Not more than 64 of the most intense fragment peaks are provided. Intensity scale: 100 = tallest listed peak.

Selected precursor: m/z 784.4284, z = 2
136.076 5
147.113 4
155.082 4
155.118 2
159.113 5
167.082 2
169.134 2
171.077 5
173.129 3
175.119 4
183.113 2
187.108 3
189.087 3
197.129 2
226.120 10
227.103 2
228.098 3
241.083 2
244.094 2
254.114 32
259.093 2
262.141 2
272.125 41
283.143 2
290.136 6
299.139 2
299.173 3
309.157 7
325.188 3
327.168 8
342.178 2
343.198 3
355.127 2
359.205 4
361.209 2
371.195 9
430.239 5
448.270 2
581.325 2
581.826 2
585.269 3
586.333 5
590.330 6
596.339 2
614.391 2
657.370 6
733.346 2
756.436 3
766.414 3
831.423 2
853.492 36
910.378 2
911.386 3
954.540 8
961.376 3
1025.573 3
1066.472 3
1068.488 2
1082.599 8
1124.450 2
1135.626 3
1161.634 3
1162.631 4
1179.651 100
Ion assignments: 175.12 is y1 +R; 359.21 is y3 +PS; 430.24 is y4 +A; 586.33 is y6 +GV; 657.37 is y7 +A; 756.44 is y8 +V; 853.49 is y9 +P; 954.54 is y10 +T; 1025.57 is y11 +A; 1082.60 is y12 +G; 1179.65 is y13 +P; 590.33 is y13²⁺; 189.09 is b2 +ST; 290.14 is b3 +T; 342.18 is y3-NH3; 1161.63 is y13-H2O; 1162.63 is y13-NH3; 581.33 is y13-H2O²⁺; 171.08 is b2-H2O; 272.13 is b3-H2O; 371.20 is b4-H2O; 262.14 is a3; 155.08 is internal PG; 169.13 is internal VP-CO; 197.13 is internal VP; 226.12 is internal PGA; 299.17 is internal AGVA; 325.19 is internal VPGA; 327.17 is internal PGAT; 581.83 is y13-H2O²⁺ iso1
First choice: STTVPGATPVAGVAPSR
Estimated confidence: very high
Mods: none; Molecular formula: C67H114N20O23; Precursor error: +3.6 ppm; Intensity explained: 72%; Bond coverage: 13 of 16; Source protein: Microtubule-associated protein (MAP4, A0A6P9EYT9); Protein positions: 1968-1984; Organism: Zalophus californianus; Precursor neutral mass: 1566.842 Da; Stretches of unproven order: S1-T2, G12-V13, P15-S16

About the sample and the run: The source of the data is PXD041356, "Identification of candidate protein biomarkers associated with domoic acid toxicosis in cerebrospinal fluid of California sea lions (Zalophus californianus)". Sample: Zalophus californianus. The proteins were cleaved with trypsin. MS used: Orbitrap Fusion Lumos.